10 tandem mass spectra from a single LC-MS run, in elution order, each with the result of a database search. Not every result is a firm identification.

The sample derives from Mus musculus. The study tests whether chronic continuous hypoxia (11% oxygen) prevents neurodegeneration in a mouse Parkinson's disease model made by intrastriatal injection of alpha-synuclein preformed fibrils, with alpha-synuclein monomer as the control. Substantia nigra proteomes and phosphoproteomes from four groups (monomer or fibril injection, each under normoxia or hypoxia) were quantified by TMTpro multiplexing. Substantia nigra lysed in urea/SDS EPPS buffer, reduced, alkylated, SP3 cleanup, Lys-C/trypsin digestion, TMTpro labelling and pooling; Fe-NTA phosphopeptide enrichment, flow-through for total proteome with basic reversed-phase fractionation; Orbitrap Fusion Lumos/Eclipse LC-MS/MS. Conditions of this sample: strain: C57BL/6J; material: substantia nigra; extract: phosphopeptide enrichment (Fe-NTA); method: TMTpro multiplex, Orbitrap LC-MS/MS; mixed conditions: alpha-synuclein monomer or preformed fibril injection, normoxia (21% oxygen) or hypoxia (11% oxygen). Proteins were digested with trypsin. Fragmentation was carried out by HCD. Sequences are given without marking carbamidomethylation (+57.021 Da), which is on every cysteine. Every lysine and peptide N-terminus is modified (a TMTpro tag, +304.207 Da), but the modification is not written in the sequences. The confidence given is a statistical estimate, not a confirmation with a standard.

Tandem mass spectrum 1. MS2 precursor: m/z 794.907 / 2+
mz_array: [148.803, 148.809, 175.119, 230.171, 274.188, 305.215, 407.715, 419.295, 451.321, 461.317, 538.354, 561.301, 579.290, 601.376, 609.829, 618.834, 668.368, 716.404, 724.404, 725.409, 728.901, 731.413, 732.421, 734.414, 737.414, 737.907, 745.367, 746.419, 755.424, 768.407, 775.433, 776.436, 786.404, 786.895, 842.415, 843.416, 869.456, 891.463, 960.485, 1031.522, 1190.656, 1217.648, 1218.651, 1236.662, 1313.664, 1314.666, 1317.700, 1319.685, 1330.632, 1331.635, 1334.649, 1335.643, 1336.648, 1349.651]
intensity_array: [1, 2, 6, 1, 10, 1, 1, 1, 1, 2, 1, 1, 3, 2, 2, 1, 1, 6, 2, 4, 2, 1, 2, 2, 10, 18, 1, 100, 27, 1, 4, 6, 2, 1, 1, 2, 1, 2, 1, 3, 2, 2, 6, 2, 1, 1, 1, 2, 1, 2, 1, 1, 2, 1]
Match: RAS[Phospho]DTLSAEVR (probable, 90%)
Modified residues: phosphorylation on S3
Explained intensity: 13%
Protein: Spectrin beta chain (Sptbn4, Q8VIE5)
Fragment assignments:
- 175.119: y1
- 274.188: y2
- 561.301: y5
- 775.433: y7
- 461.317: b1
- 601.376: b3-H3PO4
- 716.404: b4-H3PO4
- 1217.648: b9-H3PO4
- 305.215: intact tag

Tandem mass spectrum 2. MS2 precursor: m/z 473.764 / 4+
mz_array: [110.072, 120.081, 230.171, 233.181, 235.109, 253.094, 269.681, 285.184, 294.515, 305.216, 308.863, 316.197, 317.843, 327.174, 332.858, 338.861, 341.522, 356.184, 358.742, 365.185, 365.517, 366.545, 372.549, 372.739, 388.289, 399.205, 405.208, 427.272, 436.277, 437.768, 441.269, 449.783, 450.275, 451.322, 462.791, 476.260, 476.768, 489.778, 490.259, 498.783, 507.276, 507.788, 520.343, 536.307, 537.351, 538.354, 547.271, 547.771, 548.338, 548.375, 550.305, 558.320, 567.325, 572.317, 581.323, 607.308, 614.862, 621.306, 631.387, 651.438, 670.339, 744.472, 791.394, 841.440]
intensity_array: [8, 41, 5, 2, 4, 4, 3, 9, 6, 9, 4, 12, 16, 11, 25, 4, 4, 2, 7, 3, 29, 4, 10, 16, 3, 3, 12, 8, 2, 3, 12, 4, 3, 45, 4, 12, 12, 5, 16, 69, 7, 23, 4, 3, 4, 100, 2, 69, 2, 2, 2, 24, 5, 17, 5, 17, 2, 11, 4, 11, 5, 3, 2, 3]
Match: RTS[Phospho]IHDFLSK (likely, 80%); RT[Phospho]SIHDFLSK (unlikely, 15%)
Too few site-determining ions to place the modification firmly.
Fragment assignments, assuming the first:
- 451.322: y1
- 538.354: y2
- 269.681: y2^2
- 651.438: y3
- 365.185: b3^2
- 490.259: b5^2
- 327.174: b5^3
- 547.771: b6^2
- 365.517: b6^3
- 621.306: b7^2
- 520.343: y2-H2O
- 631.387: b3-H3PO4
- 316.197: b3-H3PO4^2
- 356.184: b3-H2O^2
- 744.472: b4-H3PO4
- 372.739: b4-H3PO4^2
- 441.269: b5-H3PO4^2
- 498.783: b6-H3PO4^2
- 572.317: b7-H3PO4^2
- 253.094: internal-HD
- 110.072: Imm-H
- 120.081: Imm-F
- 305.216: intact tag

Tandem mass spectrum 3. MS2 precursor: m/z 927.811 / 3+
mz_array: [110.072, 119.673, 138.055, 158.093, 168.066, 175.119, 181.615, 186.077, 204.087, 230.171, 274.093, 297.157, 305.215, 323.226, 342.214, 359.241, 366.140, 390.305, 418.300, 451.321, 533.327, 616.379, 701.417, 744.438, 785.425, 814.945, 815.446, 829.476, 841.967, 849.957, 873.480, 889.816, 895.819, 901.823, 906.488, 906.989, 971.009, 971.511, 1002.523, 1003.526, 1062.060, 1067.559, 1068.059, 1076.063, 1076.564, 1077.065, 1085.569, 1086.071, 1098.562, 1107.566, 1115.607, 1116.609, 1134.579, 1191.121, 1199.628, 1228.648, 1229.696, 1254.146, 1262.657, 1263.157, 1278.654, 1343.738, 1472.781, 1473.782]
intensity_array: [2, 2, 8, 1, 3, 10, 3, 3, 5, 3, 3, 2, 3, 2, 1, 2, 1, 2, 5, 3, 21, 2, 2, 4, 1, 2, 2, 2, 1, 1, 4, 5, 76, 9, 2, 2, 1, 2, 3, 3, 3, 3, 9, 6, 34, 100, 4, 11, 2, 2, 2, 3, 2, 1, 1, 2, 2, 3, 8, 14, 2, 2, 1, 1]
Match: LDPAQS[Phospho]ASRENLLEEQGSIALR (likely, 65%); LDPAQSAS[Phospho]RENLLEEQGSIALR (unlikely, 35%)
Too few site-determining ions to place the modification firmly.
Protein: Spectrin alpha chain, non-erythrocytic 1 (Sptan1, P16546)
Fragment assignments, assuming the first:
- 175.119: y1
- 359.241: y3
- 616.379: y6
- 744.438: y7
- 873.480: y8
- 1002.523: y9
- 1115.607: y10
- 418.300: b1
- 533.327: b2
- 701.417: b4
- 829.476: b5
- 158.093: y1-NH3
- 342.214: y3-NH3
- 1076.063: y20-H3PO4^2
- 390.305: a1
- 305.215: intact tag
- 1003.526: y9 M+1
- 1116.609: y10 M+1

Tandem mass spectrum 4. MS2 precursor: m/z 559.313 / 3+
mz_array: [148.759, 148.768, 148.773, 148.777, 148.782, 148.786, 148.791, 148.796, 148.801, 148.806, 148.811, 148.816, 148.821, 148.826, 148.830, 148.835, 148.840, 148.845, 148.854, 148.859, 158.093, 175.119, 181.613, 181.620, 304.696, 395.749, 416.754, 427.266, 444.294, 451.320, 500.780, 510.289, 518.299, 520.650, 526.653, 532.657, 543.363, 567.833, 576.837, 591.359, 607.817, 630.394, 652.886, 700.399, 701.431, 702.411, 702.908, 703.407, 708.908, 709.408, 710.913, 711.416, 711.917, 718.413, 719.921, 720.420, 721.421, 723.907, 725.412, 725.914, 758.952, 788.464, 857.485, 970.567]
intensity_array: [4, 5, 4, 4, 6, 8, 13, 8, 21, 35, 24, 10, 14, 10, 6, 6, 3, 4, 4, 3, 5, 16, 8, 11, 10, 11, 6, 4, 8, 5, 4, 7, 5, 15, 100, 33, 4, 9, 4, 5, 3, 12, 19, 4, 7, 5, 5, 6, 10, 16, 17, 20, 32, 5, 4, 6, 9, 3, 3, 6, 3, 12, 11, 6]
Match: FRLS[Phospho]SASVLGVR (confident, 98%)
Modified residues: phosphorylation on S4
Explained intensity: 36%
Protein: Arf-GAP with Rho-GAP domain, ANK repeat and PH domain-containing protein 1 (Arap1, Q4LDD4)
Fragment assignments:
- 175.119: y1
- 444.294: y4
- 543.363: y5
- 630.394: y6
- 701.431: y7
- 788.464: y8
- 304.696: b2^2
- 158.093: y1-NH3
- 427.266: y4-NH3
- 857.485: y9-H3PO4
- 970.567: y10-H3PO4
- 591.359: b2-NH3
- 395.749: b4-H3PO4^2
- 518.299: b7-H3PO4^2
- 567.833: b8-H3PO4^2
- 607.817: b8-H2O^2
- 652.886: b10-H3PO4^2
- 526.653: precursor-H3PO4^3

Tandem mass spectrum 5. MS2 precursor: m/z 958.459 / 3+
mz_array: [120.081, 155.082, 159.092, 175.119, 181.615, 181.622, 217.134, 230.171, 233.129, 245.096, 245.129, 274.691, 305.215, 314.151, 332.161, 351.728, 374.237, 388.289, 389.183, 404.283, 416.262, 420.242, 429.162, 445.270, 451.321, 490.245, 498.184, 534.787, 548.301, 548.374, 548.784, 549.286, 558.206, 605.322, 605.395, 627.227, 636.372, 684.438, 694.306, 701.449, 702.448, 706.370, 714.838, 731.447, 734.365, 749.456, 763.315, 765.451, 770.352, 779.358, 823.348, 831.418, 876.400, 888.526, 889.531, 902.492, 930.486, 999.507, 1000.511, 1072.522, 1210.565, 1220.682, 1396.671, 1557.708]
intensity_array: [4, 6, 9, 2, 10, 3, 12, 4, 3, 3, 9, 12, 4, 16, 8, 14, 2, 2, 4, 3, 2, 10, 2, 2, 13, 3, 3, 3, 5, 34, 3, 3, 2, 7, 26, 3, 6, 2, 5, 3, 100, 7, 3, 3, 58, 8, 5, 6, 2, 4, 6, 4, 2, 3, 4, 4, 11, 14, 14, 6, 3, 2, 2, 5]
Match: DQGEPVS[Phospho]PSEDEPFSWPGPK (confident, 98%)
Modified residues: phosphorylation on S7
Explained intensity: 75%
Protein: Rho GTPase-activating protein 21 (Arhgap21, Q6DFV3)
Fragment assignments:
- 451.321: y1
- 548.374: y2
- 274.691: y2^2
- 605.395: y3
- 702.448: y4
- 351.728: y4^2
- 888.526: y5
- 420.242: b1
- 548.301: b2
- 605.322: b3
- 734.365: b4
- 831.418: b5
- 930.486: b6
- 684.438: y4-H2O
- 999.507: b7-H3PO4
- 706.370: a4
- 902.492: a6
- 155.082: internal-PG
- 217.134: internal-PF-CO
- 245.129: internal-PF
- 314.151: internal-PFS-H2O
- 332.161: internal-PFS
- 429.162: internal-PSED
- 558.206: internal-PSEDE
- 120.081: Imm-F
- 159.092: Imm-W
- 305.215: intact tag
- 1000.511: b7-H3PO4 M+1

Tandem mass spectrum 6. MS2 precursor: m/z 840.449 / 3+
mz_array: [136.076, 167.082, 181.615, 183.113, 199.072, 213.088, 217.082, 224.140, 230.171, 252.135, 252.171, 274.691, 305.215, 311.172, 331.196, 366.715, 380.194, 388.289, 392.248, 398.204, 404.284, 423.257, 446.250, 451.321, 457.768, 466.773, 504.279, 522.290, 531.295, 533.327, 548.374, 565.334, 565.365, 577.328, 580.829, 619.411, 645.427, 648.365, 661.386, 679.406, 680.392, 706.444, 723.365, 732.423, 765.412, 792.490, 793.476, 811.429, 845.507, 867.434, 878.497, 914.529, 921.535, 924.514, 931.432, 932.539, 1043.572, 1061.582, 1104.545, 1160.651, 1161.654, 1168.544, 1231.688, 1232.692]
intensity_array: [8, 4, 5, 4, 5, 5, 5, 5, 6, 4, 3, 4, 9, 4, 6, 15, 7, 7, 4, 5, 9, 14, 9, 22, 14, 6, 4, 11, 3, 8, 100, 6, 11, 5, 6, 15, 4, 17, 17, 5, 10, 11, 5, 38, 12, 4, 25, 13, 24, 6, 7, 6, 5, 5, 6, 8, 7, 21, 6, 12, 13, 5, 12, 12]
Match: VEQALSEVASS[Phospho]LQSSAPK (possible, 60%); VEQALSEVAS[Phospho]SLQSSAPK (possible, 40%)
Too few site-determining ions to place the modification firmly.
Protein: Tetratricopeptide repeat protein 7B (Ttc7b, E9Q6P5)
Fragment assignments, assuming the first:
- 451.321: y1
- 548.374: y2
- 274.691: y2^2
- 619.411: y3
- 706.444: y4
- 793.476: y5
- 921.535: y6
- 404.284: b1
- 533.327: b2
- 661.386: b3
- 732.423: b4
- 845.507: b5
- 932.539: b6
- 1061.582: b7
- 1160.651: b8
- 1231.688: b9
- 914.529: b6-H2O
- 1043.572: b7-H2O
- 199.072: internal-SE-H2O
- 217.082: internal-SE
- 305.215: intact tag
- 1161.654: b8 M+1
- 1232.692: b9 M+1

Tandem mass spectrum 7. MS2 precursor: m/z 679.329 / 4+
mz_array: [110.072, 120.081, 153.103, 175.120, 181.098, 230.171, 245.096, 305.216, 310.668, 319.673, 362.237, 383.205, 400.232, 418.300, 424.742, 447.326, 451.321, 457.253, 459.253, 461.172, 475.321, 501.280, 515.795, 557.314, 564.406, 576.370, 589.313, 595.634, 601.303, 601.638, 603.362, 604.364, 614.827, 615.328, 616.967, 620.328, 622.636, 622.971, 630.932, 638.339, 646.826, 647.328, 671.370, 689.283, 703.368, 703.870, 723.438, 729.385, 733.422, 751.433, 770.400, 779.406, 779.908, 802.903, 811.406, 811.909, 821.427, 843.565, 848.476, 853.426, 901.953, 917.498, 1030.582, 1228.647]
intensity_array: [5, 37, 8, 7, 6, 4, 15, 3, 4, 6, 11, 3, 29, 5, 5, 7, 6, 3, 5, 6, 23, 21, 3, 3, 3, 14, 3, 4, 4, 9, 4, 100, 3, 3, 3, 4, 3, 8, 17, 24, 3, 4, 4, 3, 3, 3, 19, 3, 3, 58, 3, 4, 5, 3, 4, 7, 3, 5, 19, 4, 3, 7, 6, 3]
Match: GLEFPM[Oxidation]TDLDM[Oxidation]LS[Phospho]PIHTPQR (confident, 99%)
Modified residues: oxidation on M6, oxidation on M11 and phosphorylation on S13
Explained intensity: 75%
Protein: Target of Myb1 membrane trafficking protein (Tom1, O88746)
Fragment assignments:
- 175.120: y1
- 400.232: y3
- 501.280: y4
- 638.339: y5
- 319.673: y5^2
- 424.742: y7^2
- 362.237: b1
- 475.321: b2
- 604.364: b3
- 751.433: b4
- 383.205: y3-NH3
- 620.328: y5-H2O
- 310.668: y5-H2O^2
- 917.498: y8-H3PO4
- 459.253: y8-H3PO4^2
- 1030.582: y9-H3PO4
- 515.795: y9-H3PO4^2
- 589.313: y10-H3PO4^2
- 646.826: y11-H3PO4^2
- 703.368: y12-H3PO4^2
- 811.406: y14-H3PO4^2
- 733.422: b4-H2O
- 447.326: a2
- 576.370: a3
- 723.438: a4
- 245.096: internal-PM[Oxidation]
- 461.172: internal-PM[Oxidation]TD
- 689.283: internal-PM[Oxidation]TDLD
- 110.072: Imm-H
- 120.081: Imm-F
- 305.216: intact tag
- 647.328: y11-H3PO4^2 M+1
- 703.870: y12-H3PO4^2 M+1
- 811.909: y14-H3PO4^2 M+1

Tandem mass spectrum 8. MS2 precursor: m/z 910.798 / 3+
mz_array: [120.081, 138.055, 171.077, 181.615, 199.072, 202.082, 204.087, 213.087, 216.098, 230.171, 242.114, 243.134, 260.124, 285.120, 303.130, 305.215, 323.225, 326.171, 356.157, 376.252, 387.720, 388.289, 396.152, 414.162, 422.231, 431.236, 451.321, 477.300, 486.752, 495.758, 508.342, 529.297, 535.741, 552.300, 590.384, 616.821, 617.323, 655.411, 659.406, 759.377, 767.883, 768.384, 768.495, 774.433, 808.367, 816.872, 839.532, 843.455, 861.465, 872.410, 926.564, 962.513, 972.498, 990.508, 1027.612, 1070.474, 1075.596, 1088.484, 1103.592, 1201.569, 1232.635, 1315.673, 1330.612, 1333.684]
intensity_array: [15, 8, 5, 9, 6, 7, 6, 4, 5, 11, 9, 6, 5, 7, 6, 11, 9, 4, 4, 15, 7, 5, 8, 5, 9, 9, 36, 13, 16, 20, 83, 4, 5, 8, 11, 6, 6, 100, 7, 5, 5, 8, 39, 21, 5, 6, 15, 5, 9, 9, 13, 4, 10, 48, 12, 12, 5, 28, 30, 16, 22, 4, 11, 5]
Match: ATLS[Phospho]DSEIETNSATSAIFGK (confident, 99%)
Modified residues: phosphorylation on S4
Explained intensity: 73%
Protein: MAP kinase-activating death domain protein (Madd, Q80U28)
Fragment assignments:
- 451.321: y1
- 508.342: y2
- 655.411: y3
- 768.495: y4
- 839.532: y5
- 926.564: y6
- 1027.612: y7
- 376.252: b1
- 477.300: b2
- 590.384: b3
- 872.410: b5
- 1088.484: b7
- 1201.569: b8
- 1330.612: b9
- 659.406: b4-H3PO4
- 774.433: b5-H3PO4
- 861.465: b6-H3PO4
- 990.508: b7-H3PO4
- 1070.474: b7-H2O
- 1103.592: b8-H3PO4
- 1232.635: b9-H3PO4
- 1333.684: b10-H3PO4
- 202.082: internal-NS
- 216.098: internal-TN
- 242.114: internal-SAT-H2O
- 243.134: internal-EI
- 260.124: internal-SAT
- 285.120: internal-TNS-H2O
- 303.130: internal-TNS
- 120.081: Imm-F
- 305.215: intact tag

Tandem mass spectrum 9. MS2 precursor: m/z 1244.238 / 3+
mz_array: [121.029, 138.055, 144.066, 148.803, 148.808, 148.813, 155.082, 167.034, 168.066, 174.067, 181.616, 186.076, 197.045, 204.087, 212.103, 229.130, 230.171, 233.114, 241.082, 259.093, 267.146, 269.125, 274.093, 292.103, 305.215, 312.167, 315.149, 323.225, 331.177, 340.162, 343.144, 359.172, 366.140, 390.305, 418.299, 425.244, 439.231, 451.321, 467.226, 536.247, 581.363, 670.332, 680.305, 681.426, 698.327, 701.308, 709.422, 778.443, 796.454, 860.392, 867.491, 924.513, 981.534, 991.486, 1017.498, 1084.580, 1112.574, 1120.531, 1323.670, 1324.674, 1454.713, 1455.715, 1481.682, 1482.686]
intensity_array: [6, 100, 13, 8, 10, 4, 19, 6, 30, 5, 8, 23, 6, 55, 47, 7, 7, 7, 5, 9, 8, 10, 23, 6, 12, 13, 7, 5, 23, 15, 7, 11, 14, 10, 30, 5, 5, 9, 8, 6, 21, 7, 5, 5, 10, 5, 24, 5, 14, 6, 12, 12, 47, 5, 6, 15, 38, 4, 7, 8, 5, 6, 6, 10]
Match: LYQSAGGMPGGMPGGFPGGGAPPSGGASS[Phospho]GPTIEEVD (unlikely, 35%); LYQSAGGMPGGMPGGFPGGGAPPSGGAS[Phospho]SGPTIEEVD (unlikely, 25%); LYQSAGGMPGGMPGGFPGGGAPPS[Phospho]GGASSGPTIEEVD (unlikely, 20%); LYQSAGGMPGGMPGGFPGGGAPPSGGASSGPT[Phospho]IEEVD (unlikely, 10%)
Too few site-determining ions to place the modification firmly.
Protein: Heat shock cognate 71 kDa protein (Hspa8, P63017)
Fragment assignments, assuming the first:
- 233.114: y2
- 418.299: b1
- 581.363: b2
- 709.422: b3
- 796.454: b4
- 867.491: b5
- 924.513: b6
- 981.534: b7
- 1112.574: b8
- 1323.670: b11
- 1454.713: b12
- 1481.682: y16-H3PO4
- 778.443: b4-H2O
- 390.305: a1
- 681.426: a3
- 1084.580: a8
- 212.103: internal-PGG
- 269.125: internal-PGGG
- 340.162: internal-PGGGA
- 343.144: internal-GGMP
- 359.172: internal-PGGF
- 467.226: internal-PPSGGA
- 305.215: intact tag
- 1324.674: b11 M+1
- 1455.715: b12 M+1
- 1482.686: y16-H3PO4 M+1

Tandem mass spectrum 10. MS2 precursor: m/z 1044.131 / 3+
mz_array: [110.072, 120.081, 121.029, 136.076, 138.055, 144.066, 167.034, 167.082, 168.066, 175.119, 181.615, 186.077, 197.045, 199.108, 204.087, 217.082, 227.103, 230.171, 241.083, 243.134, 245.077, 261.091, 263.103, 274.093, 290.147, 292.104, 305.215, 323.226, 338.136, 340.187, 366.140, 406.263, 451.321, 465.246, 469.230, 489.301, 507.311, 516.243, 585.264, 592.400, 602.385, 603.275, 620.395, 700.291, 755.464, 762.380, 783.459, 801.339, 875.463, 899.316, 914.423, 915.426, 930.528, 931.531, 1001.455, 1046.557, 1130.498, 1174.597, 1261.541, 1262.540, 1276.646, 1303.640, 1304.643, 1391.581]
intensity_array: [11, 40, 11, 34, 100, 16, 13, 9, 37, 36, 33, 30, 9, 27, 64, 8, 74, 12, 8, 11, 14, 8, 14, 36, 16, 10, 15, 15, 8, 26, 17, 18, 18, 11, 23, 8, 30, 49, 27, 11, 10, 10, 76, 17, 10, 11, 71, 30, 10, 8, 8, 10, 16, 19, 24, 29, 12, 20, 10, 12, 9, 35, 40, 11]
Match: TTLYFDEEPELEMESLTDS[Phospho]PEDR (probable, 95%)
Modified residues: phosphorylation on S19
Explained intensity: 60%
Protein: Protein piccolo (Pclo, Q9QYX7)
Fragment assignments:
- 175.119: y1
- 290.147: y2
- 516.243: y4
- 899.316: y7
- 406.263: b1
- 507.311: b2
- 620.395: b3
- 783.459: b4
- 930.528: b5
- 1174.597: b7
- 1303.640: b8
- 585.264: y5-H3PO4
- 700.291: y6-H3PO4
- 914.423: y8-H3PO4
- 1001.455: y9-H3PO4
- 1130.498: y10-H3PO4
- 1261.541: y11-H3PO4
- 489.301: b2-H2O
- 602.385: b3-H2O
- 592.400: a3
- 755.464: a4
- 199.108: internal-EP-CO
- 217.082: internal-ES
- 227.103: internal-EP
- 243.134: internal-EL
- 245.077: internal-DE
- 261.091: internal-EM
- 263.103: internal-FD
- 340.187: internal-PEL
- 469.230: internal-EPEL
- 120.081: Imm-F
- 136.076: Imm-Y
- 305.215: intact tag
- 931.531: b5 M+1
- 1262.540: y11-H3PO4 M+1
- 1304.643: b8 M+1